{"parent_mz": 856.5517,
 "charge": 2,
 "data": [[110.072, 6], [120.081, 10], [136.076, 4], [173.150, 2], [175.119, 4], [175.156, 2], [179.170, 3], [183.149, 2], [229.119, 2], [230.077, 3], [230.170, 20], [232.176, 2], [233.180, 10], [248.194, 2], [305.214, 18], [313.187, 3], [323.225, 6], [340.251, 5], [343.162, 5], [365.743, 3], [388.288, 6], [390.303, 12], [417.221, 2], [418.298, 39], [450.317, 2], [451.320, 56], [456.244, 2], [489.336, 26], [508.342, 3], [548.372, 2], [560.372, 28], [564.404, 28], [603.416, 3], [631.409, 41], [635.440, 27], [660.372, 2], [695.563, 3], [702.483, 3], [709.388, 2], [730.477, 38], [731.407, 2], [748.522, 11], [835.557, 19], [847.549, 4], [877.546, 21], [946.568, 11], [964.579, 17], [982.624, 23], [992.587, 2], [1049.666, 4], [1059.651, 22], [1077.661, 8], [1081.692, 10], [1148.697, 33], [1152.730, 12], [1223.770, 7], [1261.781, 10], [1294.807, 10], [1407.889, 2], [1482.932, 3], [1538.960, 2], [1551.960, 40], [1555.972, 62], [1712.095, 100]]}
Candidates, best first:
1. [TMTpro]-LAAAVFSLAIK[TMTpro], 99%
Elemental formula: C69[13C]14H140N14[15N]4O19; Mass error: -0.3 ppm; Bonds covered: 10 of 10; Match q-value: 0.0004; Order taken from the database: none
Fragment annotation:
mz,ion
120.081,Imm-F
305.214,whole tag
313.187,int. AAAV
390.303,a_1
418.298,b_1
451.320,y_1
489.336,b_2
560.372,b_3
564.404,y_2
603.416,a_4
631.409,b_4
635.440,y_3
702.483,a_5
730.477,b_5
748.522,y_4
835.557,y_5
847.549,precursor-H2O^2
877.546,b_6
946.568,b_7-H2O
964.579,b_7
982.624,y_6
1049.666,a_8
1059.651,b_8-H2O
1077.661,b_8
1081.692,y_7
1148.697,b_9
1152.730,y_8
1223.770,y_9
1261.781,b_10
1294.807,y_10
1712.095,precursor

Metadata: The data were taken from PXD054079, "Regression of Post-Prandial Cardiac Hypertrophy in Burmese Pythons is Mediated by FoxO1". Sample: Python bivittatus. Experimental condition: material: heart ventricle tissue; mixed: pooled feeding timepoints (TMT multiplex). Peptides were produced with trypsin as the protease. Tandem mass spectra were obtained on Q Exactive HF-X. Fragment m/z values are singly charged equivalents where a charge could be assigned, and as recorded otherwise.